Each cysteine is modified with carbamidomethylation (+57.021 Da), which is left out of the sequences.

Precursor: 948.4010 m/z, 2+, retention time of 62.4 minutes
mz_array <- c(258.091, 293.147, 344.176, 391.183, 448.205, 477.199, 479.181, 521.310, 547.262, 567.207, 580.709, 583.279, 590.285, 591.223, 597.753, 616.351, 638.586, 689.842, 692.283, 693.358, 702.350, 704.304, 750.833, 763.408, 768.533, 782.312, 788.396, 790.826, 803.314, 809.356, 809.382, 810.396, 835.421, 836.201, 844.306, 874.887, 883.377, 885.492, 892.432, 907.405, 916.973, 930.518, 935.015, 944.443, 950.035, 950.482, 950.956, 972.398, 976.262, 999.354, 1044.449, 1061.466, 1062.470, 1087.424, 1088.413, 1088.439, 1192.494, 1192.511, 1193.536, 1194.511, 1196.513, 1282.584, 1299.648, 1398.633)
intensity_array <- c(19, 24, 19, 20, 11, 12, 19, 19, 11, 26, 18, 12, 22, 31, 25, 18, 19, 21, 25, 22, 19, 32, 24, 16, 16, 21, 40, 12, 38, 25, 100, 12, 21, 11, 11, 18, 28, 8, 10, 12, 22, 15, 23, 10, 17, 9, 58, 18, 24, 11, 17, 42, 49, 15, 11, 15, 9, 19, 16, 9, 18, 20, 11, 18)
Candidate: MALCDLMHDPECIYK
How sure: 99%
Elemental formula: C80H126N20O25S4 | Calculated mass: 1894.8086 Da | Share of listed intensity explained: 29%
Assigned peaks:
293.147 y2-NH3
583.279 y4
591.223 b5
704.304 b6
782.312 y12-NH3²⁺
790.826 y12²⁺
809.382 y6
972.398 b8
1044.449 y8-NH3
1061.466 y8
1062.470 y8 isotope
1087.424 b9
1192.511 y9

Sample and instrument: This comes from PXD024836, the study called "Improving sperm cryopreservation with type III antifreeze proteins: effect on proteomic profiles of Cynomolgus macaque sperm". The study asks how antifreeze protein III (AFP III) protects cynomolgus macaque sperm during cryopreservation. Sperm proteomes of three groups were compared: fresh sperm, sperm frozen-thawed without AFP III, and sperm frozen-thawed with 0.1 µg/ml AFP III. Experimental condition: organism: Macaca fascicularis; material: sperm. The digestion used trypsin. Data were collected on timsTOF Pro.